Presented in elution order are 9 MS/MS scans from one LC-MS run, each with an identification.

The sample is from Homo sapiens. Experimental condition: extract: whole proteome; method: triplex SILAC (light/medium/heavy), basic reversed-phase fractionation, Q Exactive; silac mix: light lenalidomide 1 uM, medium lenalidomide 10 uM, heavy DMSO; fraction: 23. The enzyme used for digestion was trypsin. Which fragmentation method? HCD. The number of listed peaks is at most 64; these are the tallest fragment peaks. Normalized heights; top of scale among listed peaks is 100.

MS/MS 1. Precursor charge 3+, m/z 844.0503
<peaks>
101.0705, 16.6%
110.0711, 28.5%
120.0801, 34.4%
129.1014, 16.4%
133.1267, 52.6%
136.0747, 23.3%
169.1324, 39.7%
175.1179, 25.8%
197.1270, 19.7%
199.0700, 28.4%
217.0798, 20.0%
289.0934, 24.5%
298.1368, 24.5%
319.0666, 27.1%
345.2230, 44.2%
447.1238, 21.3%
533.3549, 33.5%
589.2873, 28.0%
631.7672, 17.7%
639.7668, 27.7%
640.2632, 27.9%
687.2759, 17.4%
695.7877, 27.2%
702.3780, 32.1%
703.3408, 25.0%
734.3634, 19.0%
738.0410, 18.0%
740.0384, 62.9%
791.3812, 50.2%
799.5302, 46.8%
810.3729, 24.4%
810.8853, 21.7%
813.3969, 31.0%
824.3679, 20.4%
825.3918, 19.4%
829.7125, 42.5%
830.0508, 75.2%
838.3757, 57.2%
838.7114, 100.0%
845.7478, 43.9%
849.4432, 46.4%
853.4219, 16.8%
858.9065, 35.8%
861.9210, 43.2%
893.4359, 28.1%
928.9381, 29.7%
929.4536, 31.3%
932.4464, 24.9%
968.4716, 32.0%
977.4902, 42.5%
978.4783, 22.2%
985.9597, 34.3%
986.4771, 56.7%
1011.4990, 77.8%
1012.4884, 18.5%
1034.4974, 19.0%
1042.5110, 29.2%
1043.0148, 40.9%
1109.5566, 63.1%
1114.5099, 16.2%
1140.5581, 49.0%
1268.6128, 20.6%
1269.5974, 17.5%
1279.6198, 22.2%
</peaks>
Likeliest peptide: [+43.0058]-DC[+57.0215]QLNAHKDHQYQFLEDAVR
Est. probability: 0.99
Other candidates: none
Chemical formula: C107H160N34O36S
Peak assignments: 101.0705: Imm-Q | 110.0711: Imm-H | 120.0801: Imm-F | 136.0747: Imm-Y | 175.1179: y_1 | 319.0666: b_2 | 345.2230: y_3 | 447.1238: b_3 | 589.2873: y_5 | 631.7672: b_10++ | 687.2759: b_11-NH3++ | 695.7877: b_11++ | 702.3780: y_6 | 703.3408: y_11++ | 838.3757: precursor-NH3+++ | 838.7114: precursor-NH3+++ isotope | 849.4432: y_7 | 893.4359: y_14++ | 928.9381: y_15++ | 977.4902: y_8 | 985.9597: y_16++ | 1042.5110: y_17++ | 1043.0148: y_17++ isotope | 1140.5581: y_9 | 1268.6128: y_10

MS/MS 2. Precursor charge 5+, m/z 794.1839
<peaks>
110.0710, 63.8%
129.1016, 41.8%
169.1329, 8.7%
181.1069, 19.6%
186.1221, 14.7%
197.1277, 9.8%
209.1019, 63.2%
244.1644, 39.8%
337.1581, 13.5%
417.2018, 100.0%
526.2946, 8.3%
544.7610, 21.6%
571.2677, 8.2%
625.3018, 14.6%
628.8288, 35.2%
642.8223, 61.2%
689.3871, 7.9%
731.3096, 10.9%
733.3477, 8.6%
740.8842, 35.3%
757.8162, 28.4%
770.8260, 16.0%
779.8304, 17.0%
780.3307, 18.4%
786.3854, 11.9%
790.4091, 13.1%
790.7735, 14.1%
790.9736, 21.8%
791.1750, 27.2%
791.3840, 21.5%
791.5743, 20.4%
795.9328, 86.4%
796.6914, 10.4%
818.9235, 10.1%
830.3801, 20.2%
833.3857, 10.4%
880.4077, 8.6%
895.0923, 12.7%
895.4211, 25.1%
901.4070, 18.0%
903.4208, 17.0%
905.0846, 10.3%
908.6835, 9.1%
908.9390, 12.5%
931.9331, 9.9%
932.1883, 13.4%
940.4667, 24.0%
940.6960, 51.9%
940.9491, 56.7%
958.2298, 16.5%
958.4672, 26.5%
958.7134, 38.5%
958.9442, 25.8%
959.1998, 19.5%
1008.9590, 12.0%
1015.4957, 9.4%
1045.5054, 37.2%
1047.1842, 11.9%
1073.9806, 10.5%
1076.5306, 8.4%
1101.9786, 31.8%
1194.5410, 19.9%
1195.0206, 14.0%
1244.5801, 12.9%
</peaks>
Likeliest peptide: HAGAPARGDPTGPVPVVGKGEEEEEEDGMRLC[+57.0215]LPANPK
Est. probability: 0.90
Other candidates: none
Chemical formula: C167H268N50O58S2
Peak assignments: 110.0710: Imm-H | 129.1016: y_1-H2O | 169.1329: int. PV-CO | 181.1069: a_2 | 186.1221: int. GK | 197.1277: int. PV | 209.1019: b_2 | 244.1644: y_2 | 337.1581: b_4 | 417.2018: b_9++ | 526.2946: y_5 | 544.7610: b_12++ | 628.8288: y_11++ | 642.8223: b_14++ | 740.8842: b_16++ | 790.4091: b_17++ | 790.7735: precursor-NH3^5 | 790.9736: precursor-NH3^5 isotope | 791.1750: precursor-NH3^5 2nd isotope | 796.6914: y_21+++ | 818.9235: b_18++ | 833.3857: b_9 | 895.0923: y_24+++ | 895.4211: y_24+++ isotope | 1008.9590: y_17++ | 1045.5054: y_29+++ | 1101.9786: y_19++ | 1194.5410: y_21++

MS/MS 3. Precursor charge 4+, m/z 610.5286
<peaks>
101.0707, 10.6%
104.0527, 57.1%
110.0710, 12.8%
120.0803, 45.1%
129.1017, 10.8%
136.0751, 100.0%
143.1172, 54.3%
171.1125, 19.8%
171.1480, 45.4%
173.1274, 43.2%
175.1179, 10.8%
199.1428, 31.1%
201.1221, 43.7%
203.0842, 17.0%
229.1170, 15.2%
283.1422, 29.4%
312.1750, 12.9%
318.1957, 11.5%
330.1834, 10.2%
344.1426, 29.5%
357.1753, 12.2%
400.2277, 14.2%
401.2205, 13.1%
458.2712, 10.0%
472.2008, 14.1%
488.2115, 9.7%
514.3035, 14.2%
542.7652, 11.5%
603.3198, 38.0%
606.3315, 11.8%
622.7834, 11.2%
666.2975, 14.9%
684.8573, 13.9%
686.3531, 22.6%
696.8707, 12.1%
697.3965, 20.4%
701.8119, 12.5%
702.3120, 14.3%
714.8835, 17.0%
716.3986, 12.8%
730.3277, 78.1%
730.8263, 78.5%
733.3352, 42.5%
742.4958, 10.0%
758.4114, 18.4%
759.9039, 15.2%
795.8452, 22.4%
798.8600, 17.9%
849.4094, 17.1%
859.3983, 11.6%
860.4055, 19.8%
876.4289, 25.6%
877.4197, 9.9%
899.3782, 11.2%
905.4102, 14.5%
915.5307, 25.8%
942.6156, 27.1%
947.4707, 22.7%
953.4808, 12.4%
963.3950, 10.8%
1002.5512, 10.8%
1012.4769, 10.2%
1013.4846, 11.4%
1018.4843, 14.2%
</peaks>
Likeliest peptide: VVMALGDYMGASC[+57.0215]HAC[+57.0215]IGGTNVR
Est. probability: 0.99
Other candidates: none
Chemical formula: C100H163N31O32S4
Peak assignments: 104.0527: Imm-M | 110.0710: Imm-H | 136.0751: Imm-Y | 143.1172: int. LG-CO | 171.1125: int. LG | 171.1480: a_2 | 175.1179: y_1 | 199.1428: b_2 | 203.0842: int. MA | 312.1750: b_3-H2O | 330.1834: b_3 | 357.1753: int. ALGD | 401.2205: b_4 | 514.3035: b_5 | 542.7652: y_10++ | 603.3198: y_6 | 622.7834: y_11++ | 666.2975: y_12++ | 686.3531: b_7 | 701.8119: y_13++ | 702.3120: y_13++ isotope | 716.3986: y_7 | 730.3277: y_14++ | 730.8263: y_14++ isotope | 795.8452: y_15++ | 849.4094: b_8 | 859.3983: y_8-NH3 | 876.4289: y_8 | 947.4707: y_9 | 963.3950: y_18++

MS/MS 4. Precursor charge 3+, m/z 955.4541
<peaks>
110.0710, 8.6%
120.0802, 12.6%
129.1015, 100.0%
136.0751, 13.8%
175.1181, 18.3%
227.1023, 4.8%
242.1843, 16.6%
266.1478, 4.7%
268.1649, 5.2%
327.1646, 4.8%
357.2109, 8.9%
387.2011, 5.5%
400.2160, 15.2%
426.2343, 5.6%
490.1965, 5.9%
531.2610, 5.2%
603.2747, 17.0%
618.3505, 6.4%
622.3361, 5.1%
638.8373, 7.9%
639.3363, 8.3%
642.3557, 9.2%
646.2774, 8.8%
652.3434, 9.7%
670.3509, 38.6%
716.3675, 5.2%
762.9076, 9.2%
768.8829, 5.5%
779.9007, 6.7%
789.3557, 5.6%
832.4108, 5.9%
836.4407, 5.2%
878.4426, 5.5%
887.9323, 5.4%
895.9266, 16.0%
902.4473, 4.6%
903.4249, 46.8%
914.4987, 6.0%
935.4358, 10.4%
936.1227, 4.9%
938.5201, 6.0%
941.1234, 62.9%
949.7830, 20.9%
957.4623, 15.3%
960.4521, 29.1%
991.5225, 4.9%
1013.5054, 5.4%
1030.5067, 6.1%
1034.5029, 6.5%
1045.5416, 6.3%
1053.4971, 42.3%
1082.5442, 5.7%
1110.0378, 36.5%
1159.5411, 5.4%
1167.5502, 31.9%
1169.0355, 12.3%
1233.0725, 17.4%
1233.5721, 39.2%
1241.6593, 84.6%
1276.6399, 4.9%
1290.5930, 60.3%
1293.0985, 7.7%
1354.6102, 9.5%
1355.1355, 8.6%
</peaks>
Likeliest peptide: [+43.0058]-IKDMDLWEQQEEERITTMQLER
Est. probability: 0.99
Other candidates: none
Chemical formula: C120H194N34O43S2
Peak assignments: 129.1015: a_1 | 175.1181: y_1 | 268.1649: b_2-NH3 | 400.2160: b_3 | 490.1965: int. KDMD | 531.2610: b_4 | 638.8373: y_10++ | 639.3363: y_10++ isotope | 646.2774: b_5 | 878.4426: y_7 | 895.9266: y_14++ | 903.4249: y_21+++ | 949.7830: precursor-NH3+++ | 960.4521: y_15++ | 991.5225: y_8 | 1053.4971: y_16++ | 1110.0378: y_17++ | 1167.5502: y_18++ | 1233.0725: y_19++ | 1233.5721: y_19++ isotope | 1290.5930: y_20++ | 1354.6102: y_21++

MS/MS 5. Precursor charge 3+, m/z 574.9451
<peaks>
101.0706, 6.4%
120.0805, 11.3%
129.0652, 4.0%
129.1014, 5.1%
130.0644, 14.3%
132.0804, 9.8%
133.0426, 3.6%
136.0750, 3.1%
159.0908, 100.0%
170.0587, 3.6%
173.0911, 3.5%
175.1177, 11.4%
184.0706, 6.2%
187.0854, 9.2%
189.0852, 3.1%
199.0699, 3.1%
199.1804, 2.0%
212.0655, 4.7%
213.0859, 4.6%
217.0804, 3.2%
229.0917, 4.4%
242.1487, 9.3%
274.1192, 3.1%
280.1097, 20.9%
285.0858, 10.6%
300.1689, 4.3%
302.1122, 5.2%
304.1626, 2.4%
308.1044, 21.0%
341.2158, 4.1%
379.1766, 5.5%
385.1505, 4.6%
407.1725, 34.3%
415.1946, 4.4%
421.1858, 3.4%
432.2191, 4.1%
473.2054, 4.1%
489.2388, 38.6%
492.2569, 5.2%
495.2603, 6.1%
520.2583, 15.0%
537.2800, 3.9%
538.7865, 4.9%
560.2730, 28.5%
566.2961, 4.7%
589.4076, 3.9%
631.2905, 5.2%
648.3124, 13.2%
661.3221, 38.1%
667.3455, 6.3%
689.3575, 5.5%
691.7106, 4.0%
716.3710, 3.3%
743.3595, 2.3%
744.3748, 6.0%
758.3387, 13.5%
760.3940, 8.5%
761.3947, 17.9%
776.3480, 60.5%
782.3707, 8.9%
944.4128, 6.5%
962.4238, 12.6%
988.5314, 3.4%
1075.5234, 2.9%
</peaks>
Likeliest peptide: C[+57.0215]FVLQLWDTAGQER
Est. probability: 0.99
Other candidates: none
Chemical formula: C76H115N21O23S
Peak assignments: 101.0706: Imm-Q | 120.0805: Imm-F | 129.0652: int. AG | 133.0426: a_1 | 159.0908: Imm-W | 173.0911: int. TA | 175.1177: y_1 | 189.0852: int. DT-CO | 199.0699: int. DT-H2O | 217.0804: int. DT | 242.1487: int. LQ | 274.1192: int. WD-CO | 280.1097: a_2 | 300.1689: int. LW | 302.1122: int. WD | 304.1626: y_2 | 308.1044: b_2 | 341.2158: int. VLQ | 379.1766: a_3 | 407.1725: b_3 | 415.1946: y_3-NH3 | 432.2191: y_3 | 473.2054: y_8-NH3++ | 489.2388: y_4 | 492.2569: a_4 | 520.2583: b_4 | 560.2730: y_5 | 631.2905: b_5-NH3 | 648.3124: b_5 | 661.3221: y_6 | 744.3748: b_6-NH3 | 758.3387: y_7-H2O | 761.3947: b_6 | 776.3480: y_7 | 944.4128: y_8-H2O | 962.4238: y_8

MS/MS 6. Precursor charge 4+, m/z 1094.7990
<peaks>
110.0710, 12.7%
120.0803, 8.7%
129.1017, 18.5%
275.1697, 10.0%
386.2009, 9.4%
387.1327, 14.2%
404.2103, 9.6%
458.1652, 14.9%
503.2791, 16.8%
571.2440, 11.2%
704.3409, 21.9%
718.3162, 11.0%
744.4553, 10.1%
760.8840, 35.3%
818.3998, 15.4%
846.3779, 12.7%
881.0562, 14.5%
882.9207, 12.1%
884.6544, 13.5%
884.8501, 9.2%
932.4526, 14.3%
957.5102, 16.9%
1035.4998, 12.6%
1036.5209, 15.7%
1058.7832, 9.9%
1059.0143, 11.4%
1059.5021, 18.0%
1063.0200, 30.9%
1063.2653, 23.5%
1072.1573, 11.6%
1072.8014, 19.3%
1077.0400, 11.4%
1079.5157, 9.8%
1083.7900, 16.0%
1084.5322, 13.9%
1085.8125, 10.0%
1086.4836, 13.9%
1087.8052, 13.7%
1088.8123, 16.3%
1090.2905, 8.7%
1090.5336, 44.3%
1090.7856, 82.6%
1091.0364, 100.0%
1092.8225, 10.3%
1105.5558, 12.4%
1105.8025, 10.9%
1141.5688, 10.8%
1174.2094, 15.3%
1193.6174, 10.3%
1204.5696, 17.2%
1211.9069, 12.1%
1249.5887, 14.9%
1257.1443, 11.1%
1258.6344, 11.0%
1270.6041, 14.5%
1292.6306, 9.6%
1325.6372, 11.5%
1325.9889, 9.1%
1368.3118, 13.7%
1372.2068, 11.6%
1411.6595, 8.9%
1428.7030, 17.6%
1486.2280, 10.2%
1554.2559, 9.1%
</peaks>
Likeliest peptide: KGEKEQQEAIEHIDEVQNEIDRLNEQASEEILKVEQK
Est. probability: 0.90
Other candidates: none
Chemical formula: C184H303N53O70
Peak assignments: 110.0710: Imm-H | 129.1017: y_1-H2O | 275.1697: y_2 | 386.2009: y_3-H2O | 404.2103: y_3 | 503.2791: y_4 | 704.3409: b_12++ | 744.4553: y_6 | 760.8840: b_13++ | 818.3998: b_14++ | 882.9207: b_15++ | 932.4526: b_16++ | 957.5102: y_16++ | 1090.2905: precursor-H2O++++ | 1090.5336: precursor-NH3++++ | 1090.7856: precursor-NH3++++ isotope | 1091.0364: precursor-NH3++++ 2nd isotope | 1141.5688: b_10 | 1257.1443: y_21++ | 1428.7030: y_24++

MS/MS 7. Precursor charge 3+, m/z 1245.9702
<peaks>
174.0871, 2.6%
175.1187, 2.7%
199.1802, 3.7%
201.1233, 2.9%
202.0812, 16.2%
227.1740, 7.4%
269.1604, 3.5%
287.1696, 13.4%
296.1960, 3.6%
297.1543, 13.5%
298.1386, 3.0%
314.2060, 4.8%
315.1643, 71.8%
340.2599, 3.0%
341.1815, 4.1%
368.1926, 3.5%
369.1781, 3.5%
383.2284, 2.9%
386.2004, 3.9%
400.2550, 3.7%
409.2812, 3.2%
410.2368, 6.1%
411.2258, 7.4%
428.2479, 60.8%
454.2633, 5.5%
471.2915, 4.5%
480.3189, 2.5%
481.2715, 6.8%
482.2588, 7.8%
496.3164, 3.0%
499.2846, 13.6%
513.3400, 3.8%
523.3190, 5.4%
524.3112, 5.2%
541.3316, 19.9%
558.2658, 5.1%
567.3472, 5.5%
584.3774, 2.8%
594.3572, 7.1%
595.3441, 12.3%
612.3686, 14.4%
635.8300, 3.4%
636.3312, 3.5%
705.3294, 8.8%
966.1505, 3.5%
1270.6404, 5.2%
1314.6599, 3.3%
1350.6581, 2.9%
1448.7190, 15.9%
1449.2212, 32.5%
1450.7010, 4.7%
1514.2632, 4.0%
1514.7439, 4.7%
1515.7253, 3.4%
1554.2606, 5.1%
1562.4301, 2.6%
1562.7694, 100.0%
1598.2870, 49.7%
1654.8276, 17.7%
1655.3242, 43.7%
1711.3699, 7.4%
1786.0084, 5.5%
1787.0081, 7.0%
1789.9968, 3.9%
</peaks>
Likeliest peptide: NSLLIAPMPTASTAQILGNNESIEPYTSNIYTRR
Est. probability: 0.90
Other candidates: none
Chemical formula: C162H263N45O54S
Peak assignments: 174.0871: a_2 | 175.1187: y_1 | 199.1802: int. LL-CO | 201.1233: int. SL | 202.0812: b_2 | 227.1740: int. LL | 287.1696: a_3 | 296.1960: int. SLL-H2O | 297.1543: b_3-H2O | 298.1386: b_3-NH3 | 314.2060: int. SLL | 315.1643: b_3 | 340.2599: int. LLI | 400.2550: a_4 | 410.2368: b_4-H2O | 411.2258: b_4-NH3 | 428.2479: b_4 | 513.3400: a_5 | 523.3190: b_5-H2O | 524.3112: b_5-NH3 | 541.3316: b_5 | 584.3774: a_6 | 594.3572: b_6-H2O | 595.3441: b_6-NH3 | 612.3686: b_6 | 635.8300: y_10++ | 636.3312: y_10++ isotope | 1270.6404: y_10 | 1448.7190: y_26++ | 1449.2212: y_26++ isotope | 1554.2606: y_28-NH3++ | 1562.7694: y_28++ | 1598.2870: y_29++ | 1654.8276: y_30++ | 1655.3242: y_30++ isotope | 1711.3699: y_31++

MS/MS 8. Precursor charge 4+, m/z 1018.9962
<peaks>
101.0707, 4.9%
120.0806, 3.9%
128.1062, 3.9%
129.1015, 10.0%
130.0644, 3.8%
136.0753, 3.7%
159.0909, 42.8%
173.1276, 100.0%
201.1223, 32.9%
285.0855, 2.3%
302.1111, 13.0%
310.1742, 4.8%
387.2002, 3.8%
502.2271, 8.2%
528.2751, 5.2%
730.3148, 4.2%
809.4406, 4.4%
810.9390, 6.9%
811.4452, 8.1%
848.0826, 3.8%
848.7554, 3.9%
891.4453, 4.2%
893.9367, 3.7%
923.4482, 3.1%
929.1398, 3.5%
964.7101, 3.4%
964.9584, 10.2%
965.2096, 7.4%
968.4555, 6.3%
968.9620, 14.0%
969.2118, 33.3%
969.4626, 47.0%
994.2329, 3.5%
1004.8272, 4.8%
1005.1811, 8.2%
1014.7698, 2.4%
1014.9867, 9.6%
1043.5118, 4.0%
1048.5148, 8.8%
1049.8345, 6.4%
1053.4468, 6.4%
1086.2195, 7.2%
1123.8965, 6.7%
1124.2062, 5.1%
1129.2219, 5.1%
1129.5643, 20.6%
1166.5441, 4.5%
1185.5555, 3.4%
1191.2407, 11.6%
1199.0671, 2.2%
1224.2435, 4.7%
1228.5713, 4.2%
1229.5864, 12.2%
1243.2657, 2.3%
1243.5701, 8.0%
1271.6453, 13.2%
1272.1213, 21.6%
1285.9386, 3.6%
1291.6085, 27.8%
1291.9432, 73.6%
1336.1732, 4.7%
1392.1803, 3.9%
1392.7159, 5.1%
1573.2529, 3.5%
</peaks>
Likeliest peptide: TVWDWELMNDIKPIWQRPSKEVEEDEYKAFYK
Est. probability: 0.90
Other candidates: none
Chemical formula: C189H274N44O55S
Peak assignments: 101.0707: Imm-Q | 120.0806: Imm-F | 129.1015: y_1-H2O | 136.0753: Imm-Y | 159.0909: Imm-W | 173.1276: a_2 | 201.1223: b_2 | 302.1111: int. WD | 310.1742: y_2 | 387.2002: b_3 | 502.2271: b_4 | 528.2751: y_4 | 848.0826: y_20+++ | 968.9620: y_30++++ | 969.2118: y_30++++ isotope | 969.4626: y_30++++ 2nd isotope | 1004.8272: y_24+++ | 1048.5148: y_25+++ | 1086.2195: y_26+++ | 1129.2219: y_27+++ | 1166.5441: y_18++ | 1191.2407: y_28+++ | 1229.5864: y_29+++ | 1271.6453: y_20++ | 1291.6085: y_30+++ | 1291.9432: y_30+++ isotope

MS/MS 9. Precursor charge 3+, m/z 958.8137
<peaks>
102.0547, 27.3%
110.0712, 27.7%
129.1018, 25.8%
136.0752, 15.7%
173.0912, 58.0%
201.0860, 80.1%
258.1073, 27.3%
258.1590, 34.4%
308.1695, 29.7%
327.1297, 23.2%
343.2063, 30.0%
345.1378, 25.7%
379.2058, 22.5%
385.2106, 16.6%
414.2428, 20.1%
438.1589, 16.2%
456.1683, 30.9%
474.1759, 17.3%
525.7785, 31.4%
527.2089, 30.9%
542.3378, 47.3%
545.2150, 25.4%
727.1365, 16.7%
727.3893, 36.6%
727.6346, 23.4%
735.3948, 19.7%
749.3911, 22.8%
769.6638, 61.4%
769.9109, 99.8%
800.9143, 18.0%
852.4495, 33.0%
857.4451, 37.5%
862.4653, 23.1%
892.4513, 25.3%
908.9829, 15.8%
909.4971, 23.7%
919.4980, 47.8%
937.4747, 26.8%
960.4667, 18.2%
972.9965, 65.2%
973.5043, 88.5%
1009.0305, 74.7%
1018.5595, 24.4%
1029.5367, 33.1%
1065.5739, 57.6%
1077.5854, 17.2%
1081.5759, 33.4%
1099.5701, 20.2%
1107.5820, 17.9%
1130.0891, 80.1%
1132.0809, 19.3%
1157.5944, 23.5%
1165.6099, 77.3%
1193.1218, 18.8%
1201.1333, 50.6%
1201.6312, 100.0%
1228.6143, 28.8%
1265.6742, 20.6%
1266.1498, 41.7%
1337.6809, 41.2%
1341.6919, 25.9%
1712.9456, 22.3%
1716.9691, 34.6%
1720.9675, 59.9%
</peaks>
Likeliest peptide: AEGSEAAELAEIYAKLEEIEADKAPAR
Est. probability: 0.99
Other candidates: none
Chemical formula: C124H200N32O46
Peak assignments: 102.0547: Imm-E | 136.0752: Imm-Y | 173.0912: a_2 | 201.0860: b_2 | 258.1073: b_3 | 327.1297: b_4-H2O | 343.2063: y_3 | 345.1378: b_4 | 414.2428: y_4 | 456.1683: b_5-H2O | 474.1759: b_5 | 527.2089: b_6-H2O | 542.3378: y_5 | 545.2150: b_6 | 735.3948: y_13++ | 852.4495: y_15++ | 857.4451: y_8 | 908.9829: y_16++ | 973.5043: y_17++ | 1009.0305: y_18++ | 1065.5739: y_19++ | 1081.5759: y_10-H2O | 1099.5701: y_10 | 1130.0891: y_20++ | 1165.6099: y_21++ | 1201.1333: y_22++ | 1201.6312: y_22++ isotope | 1228.6143: y_11 | 1337.6809: y_25++ | 1341.6919: y_12